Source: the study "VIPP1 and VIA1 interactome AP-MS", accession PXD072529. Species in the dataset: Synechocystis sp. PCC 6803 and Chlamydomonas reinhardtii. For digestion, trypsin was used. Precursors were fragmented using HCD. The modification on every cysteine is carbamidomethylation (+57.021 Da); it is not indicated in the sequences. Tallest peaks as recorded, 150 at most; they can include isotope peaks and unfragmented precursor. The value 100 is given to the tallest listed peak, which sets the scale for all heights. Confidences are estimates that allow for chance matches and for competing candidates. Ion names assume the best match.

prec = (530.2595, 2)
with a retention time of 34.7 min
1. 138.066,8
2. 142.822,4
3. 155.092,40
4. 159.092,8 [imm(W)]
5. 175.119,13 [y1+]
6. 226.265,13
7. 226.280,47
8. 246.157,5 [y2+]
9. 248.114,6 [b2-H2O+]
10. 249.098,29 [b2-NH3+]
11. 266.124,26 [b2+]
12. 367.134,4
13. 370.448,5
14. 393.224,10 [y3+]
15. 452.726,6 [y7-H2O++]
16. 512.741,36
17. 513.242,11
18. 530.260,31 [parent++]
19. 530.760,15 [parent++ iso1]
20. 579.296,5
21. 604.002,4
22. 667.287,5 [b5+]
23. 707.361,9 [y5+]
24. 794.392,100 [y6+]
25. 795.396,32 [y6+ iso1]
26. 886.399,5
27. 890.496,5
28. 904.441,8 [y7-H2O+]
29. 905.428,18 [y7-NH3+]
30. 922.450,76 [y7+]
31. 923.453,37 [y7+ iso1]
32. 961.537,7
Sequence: HQSQWFAR (confidence 0.99)
Modifications: none; Formula: C48H66N16O12; Error: -0.2 ppm; Share of listed intensity explained: 69%; Source protein: Small ribosomal subunit protein uS3c (rps3, Q08365); Protein's organism: Chlamydomonas reinhardtii; Measured neutral mass: 1058.504 Da